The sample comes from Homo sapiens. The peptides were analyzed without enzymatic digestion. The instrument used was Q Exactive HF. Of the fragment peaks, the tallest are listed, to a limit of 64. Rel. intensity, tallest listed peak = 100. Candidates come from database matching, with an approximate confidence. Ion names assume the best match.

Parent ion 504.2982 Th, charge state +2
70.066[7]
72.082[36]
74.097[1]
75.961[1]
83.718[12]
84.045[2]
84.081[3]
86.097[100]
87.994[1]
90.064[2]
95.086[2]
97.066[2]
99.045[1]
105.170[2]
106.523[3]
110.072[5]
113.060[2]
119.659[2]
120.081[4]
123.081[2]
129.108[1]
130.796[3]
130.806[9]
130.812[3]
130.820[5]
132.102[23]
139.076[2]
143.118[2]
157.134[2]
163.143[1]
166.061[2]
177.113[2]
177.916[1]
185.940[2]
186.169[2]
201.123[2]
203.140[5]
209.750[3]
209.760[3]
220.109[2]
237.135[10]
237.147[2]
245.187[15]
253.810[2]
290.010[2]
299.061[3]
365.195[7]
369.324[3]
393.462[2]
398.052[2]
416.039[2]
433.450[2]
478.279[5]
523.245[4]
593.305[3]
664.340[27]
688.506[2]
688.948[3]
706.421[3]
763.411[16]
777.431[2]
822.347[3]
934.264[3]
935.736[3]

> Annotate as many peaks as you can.
mz,ion
132.102,y1
245.187,y2
237.135,b2
365.195,b3
478.279,b4
593.305,b5
664.340,b6
763.411,b7
72.082,Imm-V
84.045,Imm-Q-NH3
86.097,Imm-L/I
110.072,Imm-H

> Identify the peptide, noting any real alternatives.
VHQIDAVLL
How sure: 0.99

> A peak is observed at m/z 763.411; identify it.
What appears at m/z 763.411 is b7, namely the first 7 residues (VHQIDAV), charge 1+.

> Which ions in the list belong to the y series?
y1 and y2.

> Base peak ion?
m/z 86.097 is labelled Imm-L/I, which refers to the immonium ion of leucine or isoleucine.

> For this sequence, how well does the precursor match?
The theoretical m/z is 504.2978, which gives an error of +0.7 ppm.